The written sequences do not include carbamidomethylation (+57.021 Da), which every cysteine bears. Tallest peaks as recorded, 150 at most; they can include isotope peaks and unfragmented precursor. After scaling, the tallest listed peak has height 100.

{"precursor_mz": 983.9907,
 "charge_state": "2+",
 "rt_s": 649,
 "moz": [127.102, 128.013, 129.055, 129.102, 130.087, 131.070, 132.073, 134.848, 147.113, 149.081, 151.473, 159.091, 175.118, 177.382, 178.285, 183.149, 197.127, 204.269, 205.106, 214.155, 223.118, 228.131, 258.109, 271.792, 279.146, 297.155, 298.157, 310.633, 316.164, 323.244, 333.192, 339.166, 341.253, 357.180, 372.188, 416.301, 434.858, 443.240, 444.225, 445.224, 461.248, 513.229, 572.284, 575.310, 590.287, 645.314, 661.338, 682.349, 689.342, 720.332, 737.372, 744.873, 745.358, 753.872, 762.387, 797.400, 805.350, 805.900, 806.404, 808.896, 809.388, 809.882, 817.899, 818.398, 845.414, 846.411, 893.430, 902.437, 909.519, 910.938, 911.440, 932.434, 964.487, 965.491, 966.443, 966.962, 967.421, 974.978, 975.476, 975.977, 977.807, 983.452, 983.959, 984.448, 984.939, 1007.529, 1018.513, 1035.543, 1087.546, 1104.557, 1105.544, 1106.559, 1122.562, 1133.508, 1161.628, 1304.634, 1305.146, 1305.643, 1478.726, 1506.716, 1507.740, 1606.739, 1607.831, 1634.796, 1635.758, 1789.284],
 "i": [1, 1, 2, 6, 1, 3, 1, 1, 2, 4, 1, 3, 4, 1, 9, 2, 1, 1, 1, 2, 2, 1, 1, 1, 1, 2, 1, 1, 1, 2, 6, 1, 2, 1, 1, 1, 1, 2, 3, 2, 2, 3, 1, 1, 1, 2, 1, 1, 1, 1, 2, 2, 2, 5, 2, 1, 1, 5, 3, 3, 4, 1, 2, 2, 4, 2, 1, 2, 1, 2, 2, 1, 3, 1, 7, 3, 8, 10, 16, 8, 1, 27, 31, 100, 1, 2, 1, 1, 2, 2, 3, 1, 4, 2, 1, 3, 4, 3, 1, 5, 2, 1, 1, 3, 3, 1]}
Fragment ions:
- y1-H2O, 129.102
- y1-NH3, 130.087
- y1, 147.113
- Imm-W, 159.091
- a2, 214.155
- int EQ, 258.109
- y2-NH3, 316.164
- y2, 333.192
- b3-H2O, 339.166
- b3, 357.180
- y3-H2O, 443.240
- y3-NH3, 444.225
- y3-NH3 isotope, 445.224
- y3, 461.248
- int PSAEQ, 513.229
- y4-H2O, 572.284
- y4, 590.287
- b12-NH3^2, 645.314
- y5, 661.338
- b13^2, 689.342
- b6-NH3, 720.332
- b6, 737.372
- b14-H2O^2, 744.873
- b14-NH3^2, 745.358
- b14^2, 753.872
- y13^2, 762.387
- y14-NH3^2, 797.400
- y14^2, 805.900
- y14^2 isotope, 806.404
- b15-H2O^2, 808.896
- b15-NH3^2, 809.388
- b15^2, 817.899
- b15^2 isotope, 818.398
- y7, 845.414
- y7 isotope, 846.411
- b16-NH3^2, 902.437
- b16^2, 910.938
- b16^2 isotope, 911.440
- y8, 932.434
- b8, 964.487
- b8 isotope, 965.491
- p-H2O^2, 974.978
- p-NH3^2, 975.476
- p-NH3^2 isotope, 975.977
- b9-NH3, 1018.513
- b9, 1035.543
- b10-H2O, 1104.557
- b10-NH3, 1105.544
- b10, 1122.562
- a14, 1478.726
- b14, 1506.716
- b15, 1634.796
Top hit: QIDSHRVQASPSAEQWK (firm, 99%)
Mods: none
Formula: C84H131N27O28
Theoretical neutral mass: 1965.9657 Da
Precursor error: +0.6 ppm
Explained intensity: 36%
Bond coverage: 11 of 16
Source protein: Tudor domain-containing protein 1 (Tdrd1, Q99MV1)
Position in protein: 908-924
Organism: Mus musculus
Precursor neutral mass: 1965.967 Da
Order not fixed by the main ion series: Q1-D3, H5-R6, V7-Q8, P11-S12

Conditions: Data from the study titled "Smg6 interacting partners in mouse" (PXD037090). The sample was obtained from Mus musculus. The sample: material: chromatoid body from testis; genotype: Smg6 germ-cell conditional knockout (Ngn3-Cre); extract: DDX4 immunoprecipitation (chromatoid body isolation). The sample was digested using trypsin. The instrument was LTQ Orbitrap Elite, and the fragmentation method was HCD.